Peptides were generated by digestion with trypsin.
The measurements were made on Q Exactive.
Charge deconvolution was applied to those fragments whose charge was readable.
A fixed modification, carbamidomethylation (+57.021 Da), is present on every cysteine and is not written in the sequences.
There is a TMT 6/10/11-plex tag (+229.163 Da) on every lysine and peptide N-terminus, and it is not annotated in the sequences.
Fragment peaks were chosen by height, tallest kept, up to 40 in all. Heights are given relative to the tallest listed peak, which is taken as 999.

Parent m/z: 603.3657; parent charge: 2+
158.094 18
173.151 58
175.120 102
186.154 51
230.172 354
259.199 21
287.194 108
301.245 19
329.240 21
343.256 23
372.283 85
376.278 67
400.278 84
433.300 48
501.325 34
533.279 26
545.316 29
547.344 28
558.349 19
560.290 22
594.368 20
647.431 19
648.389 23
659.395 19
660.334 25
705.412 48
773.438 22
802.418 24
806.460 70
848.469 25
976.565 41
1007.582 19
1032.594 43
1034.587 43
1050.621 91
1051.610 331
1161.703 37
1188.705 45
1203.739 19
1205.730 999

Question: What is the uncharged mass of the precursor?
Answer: 1204.717 Da, where the mass equals 2 times (m/z − 1.00728).

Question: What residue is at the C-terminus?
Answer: The residue is lysine (K).

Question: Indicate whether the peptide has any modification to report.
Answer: None to report.

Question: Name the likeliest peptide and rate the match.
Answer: GITGTNGK
Estimated confidence: 0.99
Competing matches: nothing close

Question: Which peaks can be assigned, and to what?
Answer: 376.28 = y1+, 433.30 = y2+, 547.34 = y3+, 648.39 = y4+, 705.41 = y5+, 806.46 = y6+, 287.19 = b1+, 400.28 = b2+, 501.33 = b3+, 558.35 = b4+, 659.40 = b5+, 773.44 = b6+, 259.20 = a1+, 372.28 = a2+, 594.37 = p-H2O++, 1205.73 = p+, 230.17 = whole tag

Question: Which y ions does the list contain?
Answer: y1, y2, y3, y4, y5 and y6.